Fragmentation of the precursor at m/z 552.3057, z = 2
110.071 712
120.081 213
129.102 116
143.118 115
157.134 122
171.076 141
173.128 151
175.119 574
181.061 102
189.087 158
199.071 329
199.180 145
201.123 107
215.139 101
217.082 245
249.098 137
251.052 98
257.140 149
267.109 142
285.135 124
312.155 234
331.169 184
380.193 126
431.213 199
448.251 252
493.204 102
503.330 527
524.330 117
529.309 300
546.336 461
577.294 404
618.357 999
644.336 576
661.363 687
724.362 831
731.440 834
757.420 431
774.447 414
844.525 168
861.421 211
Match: ESIIDSLK(carb)R 0.85
Modifications: carbamylation on K8
Chemical formula: C46H82N14O17
Calculated monoisotopic mass: 1102.5982 Da
Matched intensity: 37%
Bonds covered: 5 of 8
Measured neutral mass: 1102.597 Da
Residues whose order the peaks leave open: E1-S2, S6-K8
Annotated peaks: y1 +R = 175.119, y4 +SLK(carb) = 546.336, y5 +D = 661.363, y6 +I = 774.447, b2 +ES = 217.082, y4-NH3 = 529.309, y5-NH3 = 644.336, y6-NH3 = 757.420, b2-H2O = 199.071, b3-H2O = 312.155, a2 = 189.087

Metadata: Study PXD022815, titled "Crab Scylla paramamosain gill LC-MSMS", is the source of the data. Sample origin: Scylla paramamosain. Enzyme used for proteolysis: trypsin. The instrument in this experiment was Orbitrap Fusion Lumos; ions were fragmented by HCD.